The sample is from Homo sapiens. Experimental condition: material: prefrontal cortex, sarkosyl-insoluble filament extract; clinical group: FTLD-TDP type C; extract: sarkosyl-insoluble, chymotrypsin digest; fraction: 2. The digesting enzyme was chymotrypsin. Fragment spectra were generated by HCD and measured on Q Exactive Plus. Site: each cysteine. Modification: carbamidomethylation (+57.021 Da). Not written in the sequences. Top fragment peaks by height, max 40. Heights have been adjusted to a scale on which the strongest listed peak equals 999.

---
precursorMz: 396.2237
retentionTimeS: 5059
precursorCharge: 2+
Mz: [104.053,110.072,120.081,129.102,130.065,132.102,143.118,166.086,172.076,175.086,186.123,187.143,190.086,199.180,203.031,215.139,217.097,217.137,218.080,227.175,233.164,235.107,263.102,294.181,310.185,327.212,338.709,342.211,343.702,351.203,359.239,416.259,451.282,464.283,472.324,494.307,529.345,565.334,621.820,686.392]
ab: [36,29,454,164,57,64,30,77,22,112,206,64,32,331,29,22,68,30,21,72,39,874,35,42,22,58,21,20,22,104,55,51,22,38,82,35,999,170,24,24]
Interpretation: DFGLRAL
Conf.: 90%
Mods: none | Formula: C36H58N10O10 | Theoretical neutral mass: 790.4337 Da | Matched intensity: 57% | Bonds covered: 5 of 6 | Precursor neutral mass: 790.433 Da | Order not shown by the fragments: R5-A6
Peak labels: 132.102 [y1], 359.239 [y3], 472.324 [y4], 529.345 [y5], 338.709 [y6 2+], 263.102 [b2], 342.211 [y3-NH3], 235.107 [a2], 327.212 [internal-GLR], 120.081 [imm. F]